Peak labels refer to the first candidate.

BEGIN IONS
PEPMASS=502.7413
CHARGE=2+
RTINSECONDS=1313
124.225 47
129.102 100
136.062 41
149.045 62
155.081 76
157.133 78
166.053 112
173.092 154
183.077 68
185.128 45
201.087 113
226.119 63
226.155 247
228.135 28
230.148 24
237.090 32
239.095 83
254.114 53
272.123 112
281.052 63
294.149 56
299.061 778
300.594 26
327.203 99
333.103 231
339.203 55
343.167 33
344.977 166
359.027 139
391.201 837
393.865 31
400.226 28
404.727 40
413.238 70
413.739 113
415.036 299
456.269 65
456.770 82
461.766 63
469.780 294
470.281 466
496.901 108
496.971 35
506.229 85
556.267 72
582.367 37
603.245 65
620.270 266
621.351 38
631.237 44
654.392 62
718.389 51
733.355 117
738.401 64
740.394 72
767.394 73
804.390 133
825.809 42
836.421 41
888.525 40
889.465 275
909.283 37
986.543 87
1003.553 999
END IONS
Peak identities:
166.053  y(1)
173.092  a(2)
183.077  b(2)-H2O
201.087  b(2)
230.148  y(2)-CH4SO
254.114  b(3)-H2O
272.123  b(3)
294.149  y(2)
327.203  y(3)-CH4SO
391.201  y(3)
506.229  y(4)
603.245  y(5)-NH3
620.270  y(5)
733.355  y(6)
740.394  y(7)-CH4SO
804.390  y(7)
Plausible peptides:
1. EAALNDPKM(+15.99)	high, 99%
Mods: oxidation on M9; Calculated monoisotopic mass: 1003.4644 Da; Mass error: +3.6 ppm; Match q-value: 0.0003; Organism: Homo sapiens; Neutral mass: 1003.468 Da

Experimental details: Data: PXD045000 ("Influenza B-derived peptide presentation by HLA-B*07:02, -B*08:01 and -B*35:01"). The biological material was derived from Homo sapiens. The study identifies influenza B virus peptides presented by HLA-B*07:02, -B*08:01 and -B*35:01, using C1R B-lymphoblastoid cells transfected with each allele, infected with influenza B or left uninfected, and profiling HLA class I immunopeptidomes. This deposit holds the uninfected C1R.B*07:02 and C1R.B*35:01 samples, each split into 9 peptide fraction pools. Recorded for this sample: strain: C1R.B*35:01; material: B-lymphoblastoid cells; genotype: transfected with HLA-B*35:01; treatment: uninfected; extract: HLA class I peptides immunopurified with W6/32 antibody; fraction: pool 1. Sample preparation did not include digestion with a protease. Recorded on Q Exactive.